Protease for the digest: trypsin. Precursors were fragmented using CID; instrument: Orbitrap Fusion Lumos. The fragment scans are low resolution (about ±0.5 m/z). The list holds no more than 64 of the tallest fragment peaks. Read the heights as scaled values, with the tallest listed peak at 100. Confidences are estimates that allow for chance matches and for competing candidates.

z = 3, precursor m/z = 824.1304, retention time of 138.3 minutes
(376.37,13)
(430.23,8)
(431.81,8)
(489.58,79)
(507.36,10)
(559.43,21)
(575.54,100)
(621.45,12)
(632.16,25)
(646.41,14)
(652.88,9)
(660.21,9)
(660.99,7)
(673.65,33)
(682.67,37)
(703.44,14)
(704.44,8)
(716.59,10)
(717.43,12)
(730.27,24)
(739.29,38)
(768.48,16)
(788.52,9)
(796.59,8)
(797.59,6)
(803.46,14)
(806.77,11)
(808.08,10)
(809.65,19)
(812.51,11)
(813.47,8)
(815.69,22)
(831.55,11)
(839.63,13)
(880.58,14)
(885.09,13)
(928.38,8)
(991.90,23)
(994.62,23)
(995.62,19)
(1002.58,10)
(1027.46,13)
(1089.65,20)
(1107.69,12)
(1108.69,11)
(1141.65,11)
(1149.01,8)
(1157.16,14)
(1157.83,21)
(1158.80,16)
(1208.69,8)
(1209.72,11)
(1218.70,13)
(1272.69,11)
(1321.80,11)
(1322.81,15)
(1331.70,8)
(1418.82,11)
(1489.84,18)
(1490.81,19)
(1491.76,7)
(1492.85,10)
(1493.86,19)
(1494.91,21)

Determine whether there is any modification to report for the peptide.
Yes, it carries a TMT 6/10/11-plex tag on the N-terminus and a TMT 6/10/11-plex tag on K1.

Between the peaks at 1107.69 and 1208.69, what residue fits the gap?
It works out to 101.00, which fits threonine (T) (residue mass 101.05).

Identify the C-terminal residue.
Arginine (R)

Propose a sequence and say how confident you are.
[+229.1629]-K[+229.1629]FQDGDLTLYQSNTILR
Chance of being right: 99%

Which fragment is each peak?
y6 at 703.44; y7 +Q at 831.55; y8 +Y at 994.62; y9 +L at 1107.69; y10 +T at 1208.69; y11 +L at 1321.80; y13 +GD at 1493.86; b3^2+ +[+229.1629]-K[+229.1629]FQ at 431.81; b4^2+ +D at 489.58; b6^2+ +GD at 575.54; b7^2+ +L at 632.16; b8^2+ +T at 682.67; b9^2+ +L at 739.29; b12^2+ +YQS at 928.38; b16^2+ at 1149.01; b2-H2O at 716.59; b2-NH3 at 717.43; b8-H2O^2+ at 673.65; a1 at 559.43; y6 isotope at 704.44; y8 isotope at 995.62; y13 isotope at 1494.91

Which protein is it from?
Glutathione S-transferase P (GSTP1, P09211), residues 55 to 71.